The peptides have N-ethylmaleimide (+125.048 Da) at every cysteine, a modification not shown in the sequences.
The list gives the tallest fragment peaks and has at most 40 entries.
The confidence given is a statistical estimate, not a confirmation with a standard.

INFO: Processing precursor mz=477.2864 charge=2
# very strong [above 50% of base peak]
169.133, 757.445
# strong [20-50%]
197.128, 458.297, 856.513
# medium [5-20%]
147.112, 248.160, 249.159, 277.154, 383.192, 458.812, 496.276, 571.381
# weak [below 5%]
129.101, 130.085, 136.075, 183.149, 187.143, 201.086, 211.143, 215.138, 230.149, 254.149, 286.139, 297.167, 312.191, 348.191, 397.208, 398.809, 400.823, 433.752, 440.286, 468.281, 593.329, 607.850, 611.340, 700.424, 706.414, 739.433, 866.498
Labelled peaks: 147.112 [y1 +K]; 248.160 [y2 +T]; 458.297 [y4 +PL]; 571.381 [y5 +I]; 700.424 [y6 +E]; 757.445 [y7 +G]; 856.513 [y8 +V]; 197.128 [b2 +PV]; 254.149 [b3 +G]; 383.192 [b4 +E]; 496.276 [b5 +I]; 593.329 [b6 +P]; 706.414 [b7 +L]; 129.101 [y1-H2O]; 130.085 [y1-NH3]; 230.149 [y2-H2O]; 440.286 [y4-H2O]; 739.433 [y7-H2O]; 169.133 [a2]; 468.281 [precursor-H2O^2]; 183.149 [IP-CO internal]; 187.143 [LT-CO internal]; 211.143 [IP internal]; 215.138 [LT internal]; 286.139 [VGE internal]; 312.191 [PLT internal]; 397.208 [GEIP internal]
Plausible peptides:
1. PVGEIPLTK (confident, 99%)
Mass error: -1.1 ppm
Cleavages seen: 8 of 8
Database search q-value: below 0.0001
Protein match: Fatty acid synthase subunit alpha (FGENESH: predicted gene_1.360, A0A0K3C4G6)
Location: 1044-1052

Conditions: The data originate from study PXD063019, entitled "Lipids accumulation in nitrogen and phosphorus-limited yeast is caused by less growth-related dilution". The study covers Yarrowia lipolytica and Rhodotorula toruloides. Proteins were cut into peptides with trypsin. How were the ions fragmented? By HCD.